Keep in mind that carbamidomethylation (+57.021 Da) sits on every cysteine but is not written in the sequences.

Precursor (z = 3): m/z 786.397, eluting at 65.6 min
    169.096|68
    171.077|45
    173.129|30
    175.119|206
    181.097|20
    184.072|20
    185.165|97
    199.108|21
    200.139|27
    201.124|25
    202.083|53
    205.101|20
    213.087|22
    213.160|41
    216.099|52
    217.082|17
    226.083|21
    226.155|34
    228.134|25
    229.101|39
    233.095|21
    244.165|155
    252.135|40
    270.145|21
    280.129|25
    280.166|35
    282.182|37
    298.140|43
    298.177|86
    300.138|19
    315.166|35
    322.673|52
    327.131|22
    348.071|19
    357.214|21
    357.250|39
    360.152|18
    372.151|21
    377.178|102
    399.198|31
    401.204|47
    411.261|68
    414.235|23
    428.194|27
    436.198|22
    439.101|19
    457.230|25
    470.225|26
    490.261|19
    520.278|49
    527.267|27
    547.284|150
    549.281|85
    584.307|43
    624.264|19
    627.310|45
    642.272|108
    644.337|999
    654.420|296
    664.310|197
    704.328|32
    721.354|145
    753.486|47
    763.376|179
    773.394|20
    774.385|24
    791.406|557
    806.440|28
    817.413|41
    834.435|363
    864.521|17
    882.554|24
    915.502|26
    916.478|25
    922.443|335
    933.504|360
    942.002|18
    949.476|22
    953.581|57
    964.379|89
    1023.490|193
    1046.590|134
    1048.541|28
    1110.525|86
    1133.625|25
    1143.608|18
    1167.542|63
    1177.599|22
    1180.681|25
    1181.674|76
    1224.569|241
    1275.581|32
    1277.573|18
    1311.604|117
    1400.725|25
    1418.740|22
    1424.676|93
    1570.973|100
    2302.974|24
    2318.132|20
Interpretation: KDLYSNIVLSGGSTMFPGISDR
Estimated probability: 0.99
Elemental formula: C103H165N27O34S; Calculated mass: 2356.1733 Da; Bonds covered: 17 of 21; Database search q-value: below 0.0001
Peak assignments: 175.12 y_1; 377.18 y_3; 490.26 y_4; 547.28 y_5; 644.34 y_6; 322.67 y_6^2+; 791.41 y_7; 922.44 y_8; 1023.49 y_9; 1110.53 y_10; 1167.54 y_11; 1224.57 y_12; 1311.60 y_13; 1424.68 y_14; 357.21 b_3; 520.28 b_4; 721.35 b_6; 834.44 b_7; 933.50 b_8; 1046.59 b_9; 1133.63 b_10; 360.15 y_3-NH3; 627.31 y_6-NH3; 773.39 y_7-H2O; 774.39 y_7-NH3; 704.33 b_6-NH3; 817.41 b_7-NH3; 915.50 b_8-H2O; 916.48 b_8-NH3; 806.44 a_7; 173.13 int(LS-CO); 184.07 int(SN-H2O); 200.14 int(NI-CO); 201.12 int(LS); 202.08 int(SN); 205.10 int(TM-CO); 228.13 int(NI); 233.10 int(TM); 315.17 int(SNI); 414.24 int(SNIV); 470.23 int(PGISD)
Probable co-eluting peptide: VIPALNGKLTGM[Oxidation]AFRVPTPDVSVVDLTCR, 4+, precursor 786.42. Ions: 213.16 b_2; 436.20 y_3; 549.28 y_4; 664.31 y_5; 763.38 y_6; 949.48 y_8; 1048.54 y_9

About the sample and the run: The sample derives from Schistosoma mansoni. Experimental condition: material: esophageal fragment; time: adult, 45 days after mouse infection. Peptides were generated by digestion with trypsin.